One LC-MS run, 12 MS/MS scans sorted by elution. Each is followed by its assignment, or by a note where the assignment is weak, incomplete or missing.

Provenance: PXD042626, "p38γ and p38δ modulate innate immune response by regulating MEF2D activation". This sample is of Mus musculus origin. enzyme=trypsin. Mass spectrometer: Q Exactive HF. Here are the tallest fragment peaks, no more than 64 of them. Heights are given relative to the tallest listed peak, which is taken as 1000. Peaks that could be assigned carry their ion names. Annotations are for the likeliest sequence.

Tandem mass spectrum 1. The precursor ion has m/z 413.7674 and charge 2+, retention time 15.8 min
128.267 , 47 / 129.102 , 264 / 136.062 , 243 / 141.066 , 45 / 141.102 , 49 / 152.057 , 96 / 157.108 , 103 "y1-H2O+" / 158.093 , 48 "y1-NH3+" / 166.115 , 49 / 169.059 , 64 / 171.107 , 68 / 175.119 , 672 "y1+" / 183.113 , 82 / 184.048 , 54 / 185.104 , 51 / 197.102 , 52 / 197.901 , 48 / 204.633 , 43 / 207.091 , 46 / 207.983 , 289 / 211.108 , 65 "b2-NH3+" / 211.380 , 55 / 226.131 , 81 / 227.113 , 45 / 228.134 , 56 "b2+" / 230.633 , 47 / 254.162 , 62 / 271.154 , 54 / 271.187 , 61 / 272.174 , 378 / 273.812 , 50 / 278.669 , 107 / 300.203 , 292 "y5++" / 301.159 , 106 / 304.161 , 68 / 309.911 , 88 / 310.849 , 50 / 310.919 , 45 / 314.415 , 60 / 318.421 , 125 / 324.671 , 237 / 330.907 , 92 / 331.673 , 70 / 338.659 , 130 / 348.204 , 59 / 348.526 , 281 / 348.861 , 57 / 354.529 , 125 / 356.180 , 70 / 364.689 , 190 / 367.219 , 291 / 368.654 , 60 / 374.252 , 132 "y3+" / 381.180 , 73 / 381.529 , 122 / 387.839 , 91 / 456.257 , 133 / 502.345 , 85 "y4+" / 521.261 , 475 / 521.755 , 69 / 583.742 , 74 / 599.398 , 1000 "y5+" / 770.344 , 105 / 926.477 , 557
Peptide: LNPKKAR
Assignment confidence: 0.45

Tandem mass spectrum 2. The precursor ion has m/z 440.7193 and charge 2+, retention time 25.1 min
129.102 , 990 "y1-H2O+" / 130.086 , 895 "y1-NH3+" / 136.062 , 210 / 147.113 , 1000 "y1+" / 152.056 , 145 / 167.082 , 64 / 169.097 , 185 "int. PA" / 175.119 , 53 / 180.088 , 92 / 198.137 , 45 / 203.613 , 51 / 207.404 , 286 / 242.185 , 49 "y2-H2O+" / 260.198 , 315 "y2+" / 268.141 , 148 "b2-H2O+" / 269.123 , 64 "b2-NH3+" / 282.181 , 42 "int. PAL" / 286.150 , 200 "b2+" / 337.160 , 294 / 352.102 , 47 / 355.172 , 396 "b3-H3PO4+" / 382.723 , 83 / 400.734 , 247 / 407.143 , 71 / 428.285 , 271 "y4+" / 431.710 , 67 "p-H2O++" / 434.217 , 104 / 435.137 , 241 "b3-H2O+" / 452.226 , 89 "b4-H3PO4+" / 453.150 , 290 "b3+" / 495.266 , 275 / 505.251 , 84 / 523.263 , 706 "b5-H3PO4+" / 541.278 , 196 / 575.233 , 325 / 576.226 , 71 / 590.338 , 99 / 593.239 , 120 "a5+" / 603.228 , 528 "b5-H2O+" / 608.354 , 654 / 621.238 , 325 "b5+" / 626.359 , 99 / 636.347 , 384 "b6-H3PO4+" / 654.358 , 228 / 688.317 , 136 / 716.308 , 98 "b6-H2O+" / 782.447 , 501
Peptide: ERS(ph)PALK
Assignment confidence: 0.90
PTMs: phosphorylation on S3
Theoretical neutral mass: 879.4215 Da

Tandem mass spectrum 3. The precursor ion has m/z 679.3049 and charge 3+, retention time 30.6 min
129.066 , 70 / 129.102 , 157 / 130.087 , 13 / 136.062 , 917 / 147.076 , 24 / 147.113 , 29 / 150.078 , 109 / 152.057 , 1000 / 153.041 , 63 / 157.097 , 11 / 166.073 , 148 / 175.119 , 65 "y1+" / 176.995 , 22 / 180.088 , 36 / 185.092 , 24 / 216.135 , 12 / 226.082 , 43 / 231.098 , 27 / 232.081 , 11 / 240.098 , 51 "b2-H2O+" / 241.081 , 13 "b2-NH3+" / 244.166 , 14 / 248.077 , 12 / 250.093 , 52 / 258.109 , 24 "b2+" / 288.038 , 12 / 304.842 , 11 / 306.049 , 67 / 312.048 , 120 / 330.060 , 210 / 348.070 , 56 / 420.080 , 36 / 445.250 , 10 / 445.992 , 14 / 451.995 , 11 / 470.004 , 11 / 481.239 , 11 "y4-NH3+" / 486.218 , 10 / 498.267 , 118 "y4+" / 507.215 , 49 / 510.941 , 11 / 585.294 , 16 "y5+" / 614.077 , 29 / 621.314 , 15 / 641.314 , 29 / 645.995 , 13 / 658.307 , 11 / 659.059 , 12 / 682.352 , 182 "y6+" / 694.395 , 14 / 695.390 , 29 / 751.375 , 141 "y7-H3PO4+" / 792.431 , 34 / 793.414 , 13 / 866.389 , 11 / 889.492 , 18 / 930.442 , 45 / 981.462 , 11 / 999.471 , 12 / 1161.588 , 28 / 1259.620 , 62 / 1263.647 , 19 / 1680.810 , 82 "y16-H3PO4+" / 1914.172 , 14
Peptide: EQPSKDTESGKS(ph)PSPPER
Assignment confidence: 0.85
PTMs: phosphorylation on S12
Theoretical neutral mass: 2034.8895 Da

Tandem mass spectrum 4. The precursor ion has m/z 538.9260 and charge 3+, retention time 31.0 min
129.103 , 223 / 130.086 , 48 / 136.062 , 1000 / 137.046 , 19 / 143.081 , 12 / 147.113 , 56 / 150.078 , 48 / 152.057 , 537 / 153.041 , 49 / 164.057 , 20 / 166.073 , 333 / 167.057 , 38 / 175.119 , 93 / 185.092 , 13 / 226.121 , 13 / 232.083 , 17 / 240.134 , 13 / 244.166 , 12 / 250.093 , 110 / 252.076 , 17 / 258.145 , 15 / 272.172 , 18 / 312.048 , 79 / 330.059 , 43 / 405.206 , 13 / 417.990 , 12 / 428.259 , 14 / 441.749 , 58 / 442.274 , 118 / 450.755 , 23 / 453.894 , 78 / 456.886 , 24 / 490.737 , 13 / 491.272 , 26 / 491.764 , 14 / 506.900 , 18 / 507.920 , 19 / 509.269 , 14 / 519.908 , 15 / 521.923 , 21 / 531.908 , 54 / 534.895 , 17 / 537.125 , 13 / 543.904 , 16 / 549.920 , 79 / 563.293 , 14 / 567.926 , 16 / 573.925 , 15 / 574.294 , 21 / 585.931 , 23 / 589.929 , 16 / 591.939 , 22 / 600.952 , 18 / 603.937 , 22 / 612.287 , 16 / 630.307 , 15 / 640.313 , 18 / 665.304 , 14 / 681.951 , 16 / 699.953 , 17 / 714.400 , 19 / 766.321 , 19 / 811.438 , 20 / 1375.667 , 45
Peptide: not identified

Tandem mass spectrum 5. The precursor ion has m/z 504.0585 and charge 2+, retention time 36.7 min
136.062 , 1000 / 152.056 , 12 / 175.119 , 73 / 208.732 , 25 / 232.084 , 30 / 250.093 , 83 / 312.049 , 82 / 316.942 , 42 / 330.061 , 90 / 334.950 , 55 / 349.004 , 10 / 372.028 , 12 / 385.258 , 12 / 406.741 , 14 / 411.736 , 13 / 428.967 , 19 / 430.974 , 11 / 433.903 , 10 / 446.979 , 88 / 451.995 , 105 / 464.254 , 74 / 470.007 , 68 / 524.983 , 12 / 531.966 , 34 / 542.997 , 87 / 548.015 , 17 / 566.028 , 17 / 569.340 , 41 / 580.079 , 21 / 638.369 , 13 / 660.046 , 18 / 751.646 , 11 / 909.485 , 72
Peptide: unknown

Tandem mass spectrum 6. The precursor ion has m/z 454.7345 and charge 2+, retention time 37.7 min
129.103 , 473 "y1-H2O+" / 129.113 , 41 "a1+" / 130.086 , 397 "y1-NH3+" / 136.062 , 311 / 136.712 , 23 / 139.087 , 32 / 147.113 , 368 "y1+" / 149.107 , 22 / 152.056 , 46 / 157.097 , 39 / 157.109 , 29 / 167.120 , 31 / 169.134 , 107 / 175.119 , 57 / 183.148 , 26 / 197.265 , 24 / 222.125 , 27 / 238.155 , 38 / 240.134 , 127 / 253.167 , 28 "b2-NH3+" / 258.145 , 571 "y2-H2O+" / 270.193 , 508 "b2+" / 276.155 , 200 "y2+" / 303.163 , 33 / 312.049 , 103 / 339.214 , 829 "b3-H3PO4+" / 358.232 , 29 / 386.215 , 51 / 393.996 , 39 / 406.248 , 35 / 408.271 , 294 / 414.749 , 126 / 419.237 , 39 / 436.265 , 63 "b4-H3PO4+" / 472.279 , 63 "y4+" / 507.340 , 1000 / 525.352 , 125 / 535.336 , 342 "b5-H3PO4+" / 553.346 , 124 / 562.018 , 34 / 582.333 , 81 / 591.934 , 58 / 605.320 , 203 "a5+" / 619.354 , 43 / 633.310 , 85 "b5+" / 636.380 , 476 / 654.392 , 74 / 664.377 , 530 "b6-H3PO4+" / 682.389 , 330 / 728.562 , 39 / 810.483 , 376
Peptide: RLS(ph)PVEK
Assignment confidence: 0.98
PTMs: phosphorylation on S3
Theoretical neutral mass: 907.4528 Da

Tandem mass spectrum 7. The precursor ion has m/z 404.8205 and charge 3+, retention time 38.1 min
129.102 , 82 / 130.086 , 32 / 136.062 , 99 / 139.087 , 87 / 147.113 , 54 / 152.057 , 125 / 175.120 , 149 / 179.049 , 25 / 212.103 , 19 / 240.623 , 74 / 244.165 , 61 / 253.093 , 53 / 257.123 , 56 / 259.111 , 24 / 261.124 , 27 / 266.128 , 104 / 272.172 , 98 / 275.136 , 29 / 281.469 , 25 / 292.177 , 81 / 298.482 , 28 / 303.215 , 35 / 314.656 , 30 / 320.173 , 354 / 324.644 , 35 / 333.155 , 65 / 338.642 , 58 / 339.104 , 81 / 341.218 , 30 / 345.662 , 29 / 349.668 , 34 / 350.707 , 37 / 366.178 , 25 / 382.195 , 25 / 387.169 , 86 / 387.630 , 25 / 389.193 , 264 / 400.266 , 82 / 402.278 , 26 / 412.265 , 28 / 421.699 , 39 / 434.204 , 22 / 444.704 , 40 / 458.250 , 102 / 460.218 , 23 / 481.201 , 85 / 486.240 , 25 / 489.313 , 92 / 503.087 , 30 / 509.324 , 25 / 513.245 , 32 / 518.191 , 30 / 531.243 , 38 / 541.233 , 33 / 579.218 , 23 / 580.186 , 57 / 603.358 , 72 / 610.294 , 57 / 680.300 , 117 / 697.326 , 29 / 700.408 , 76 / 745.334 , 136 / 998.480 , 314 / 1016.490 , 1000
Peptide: unidentified

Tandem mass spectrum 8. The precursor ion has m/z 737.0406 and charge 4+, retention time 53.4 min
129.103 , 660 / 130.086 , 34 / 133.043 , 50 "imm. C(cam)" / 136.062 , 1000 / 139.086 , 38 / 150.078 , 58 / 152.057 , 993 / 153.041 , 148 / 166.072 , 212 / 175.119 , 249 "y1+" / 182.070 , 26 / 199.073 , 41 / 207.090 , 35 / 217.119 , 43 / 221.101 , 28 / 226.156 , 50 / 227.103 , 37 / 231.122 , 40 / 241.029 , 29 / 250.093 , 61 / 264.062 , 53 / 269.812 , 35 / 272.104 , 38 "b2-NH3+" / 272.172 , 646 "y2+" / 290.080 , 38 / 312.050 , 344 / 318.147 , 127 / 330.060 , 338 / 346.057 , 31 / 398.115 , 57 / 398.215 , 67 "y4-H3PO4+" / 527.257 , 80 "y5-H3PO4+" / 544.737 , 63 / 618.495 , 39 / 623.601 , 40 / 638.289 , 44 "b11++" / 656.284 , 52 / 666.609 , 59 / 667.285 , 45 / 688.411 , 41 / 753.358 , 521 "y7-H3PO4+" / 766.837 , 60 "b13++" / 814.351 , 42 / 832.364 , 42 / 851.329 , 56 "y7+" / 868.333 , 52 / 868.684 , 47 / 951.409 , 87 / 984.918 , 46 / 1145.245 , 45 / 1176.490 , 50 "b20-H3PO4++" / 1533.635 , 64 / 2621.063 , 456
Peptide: KC(cam)EESGLERGEEQEHS(ph)EPEEGS(ph)PR
Assignment confidence: 0.90
PTMs: carbamidomethylation on C2, phosphorylation on S16 and phosphorylation on S22
Theoretical neutral mass: 2944.1220 Da

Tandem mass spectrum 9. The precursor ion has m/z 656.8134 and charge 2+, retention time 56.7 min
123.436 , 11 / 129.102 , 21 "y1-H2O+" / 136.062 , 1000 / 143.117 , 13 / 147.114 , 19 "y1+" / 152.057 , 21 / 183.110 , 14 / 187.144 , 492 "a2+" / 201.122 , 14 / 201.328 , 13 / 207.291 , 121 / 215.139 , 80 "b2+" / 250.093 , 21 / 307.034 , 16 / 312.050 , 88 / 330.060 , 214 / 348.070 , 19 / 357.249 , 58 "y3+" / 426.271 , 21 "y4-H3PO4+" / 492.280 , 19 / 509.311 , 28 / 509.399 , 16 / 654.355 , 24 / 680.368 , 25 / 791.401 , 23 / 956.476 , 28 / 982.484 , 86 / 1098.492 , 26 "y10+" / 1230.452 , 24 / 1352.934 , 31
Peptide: TLSSQGNTS(ph)PLK
Assignment confidence: 0.35

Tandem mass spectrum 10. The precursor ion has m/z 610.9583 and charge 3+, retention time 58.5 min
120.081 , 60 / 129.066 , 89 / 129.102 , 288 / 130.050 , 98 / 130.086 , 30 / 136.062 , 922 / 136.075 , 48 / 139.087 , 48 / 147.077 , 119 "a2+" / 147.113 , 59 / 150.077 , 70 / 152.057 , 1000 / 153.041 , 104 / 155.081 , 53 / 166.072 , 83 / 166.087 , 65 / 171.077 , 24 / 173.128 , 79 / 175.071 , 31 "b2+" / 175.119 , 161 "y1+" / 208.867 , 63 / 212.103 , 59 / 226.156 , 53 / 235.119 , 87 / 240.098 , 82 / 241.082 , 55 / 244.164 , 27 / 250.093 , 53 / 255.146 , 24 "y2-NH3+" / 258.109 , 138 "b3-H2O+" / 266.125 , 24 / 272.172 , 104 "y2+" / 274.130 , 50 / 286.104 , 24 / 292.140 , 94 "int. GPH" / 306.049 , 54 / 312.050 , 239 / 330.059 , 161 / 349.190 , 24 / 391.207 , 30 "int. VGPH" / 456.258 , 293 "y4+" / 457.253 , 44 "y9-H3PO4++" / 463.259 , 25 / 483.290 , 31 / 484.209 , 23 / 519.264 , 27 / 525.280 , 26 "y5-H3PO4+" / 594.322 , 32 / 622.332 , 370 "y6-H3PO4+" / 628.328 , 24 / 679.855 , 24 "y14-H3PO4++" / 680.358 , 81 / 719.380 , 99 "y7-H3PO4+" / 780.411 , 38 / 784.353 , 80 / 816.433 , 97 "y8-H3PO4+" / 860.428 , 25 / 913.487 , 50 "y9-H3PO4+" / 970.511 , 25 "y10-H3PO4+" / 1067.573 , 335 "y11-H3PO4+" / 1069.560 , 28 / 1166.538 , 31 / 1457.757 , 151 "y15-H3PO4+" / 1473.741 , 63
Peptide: SSTVGPHPGPPPPS(ph)PSPR
Assignment confidence: 0.75

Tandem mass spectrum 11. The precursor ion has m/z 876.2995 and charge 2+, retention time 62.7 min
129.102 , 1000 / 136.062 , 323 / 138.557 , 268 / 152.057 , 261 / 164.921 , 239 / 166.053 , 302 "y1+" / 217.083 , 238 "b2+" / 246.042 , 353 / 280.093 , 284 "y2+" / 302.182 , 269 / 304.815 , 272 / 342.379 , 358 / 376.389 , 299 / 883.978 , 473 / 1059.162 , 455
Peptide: ESLKEEDES(ph)DDDNM(ox)
Assignment confidence: 0.45
Alternatives: ES(ph)LKEEDESDDDNM(ox) 0.10
The fragments leave the site open.

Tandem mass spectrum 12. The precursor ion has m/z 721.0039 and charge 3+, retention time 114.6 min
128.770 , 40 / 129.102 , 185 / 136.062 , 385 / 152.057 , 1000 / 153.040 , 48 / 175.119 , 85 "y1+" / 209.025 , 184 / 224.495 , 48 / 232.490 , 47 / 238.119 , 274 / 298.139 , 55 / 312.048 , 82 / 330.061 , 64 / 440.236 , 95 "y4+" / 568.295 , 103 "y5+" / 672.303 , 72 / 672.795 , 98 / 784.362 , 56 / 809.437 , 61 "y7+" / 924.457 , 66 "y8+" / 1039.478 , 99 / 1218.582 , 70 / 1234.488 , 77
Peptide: SSS(ph)PAELELKDDLQQAHGR
Assignment confidence: 0.55
Alternatives: SS(ph)SPAELELKDDLQQAHGR 0.15; S(ph)SSPAELELKDDLQQAHGR 0.15
The fragments leave the site open.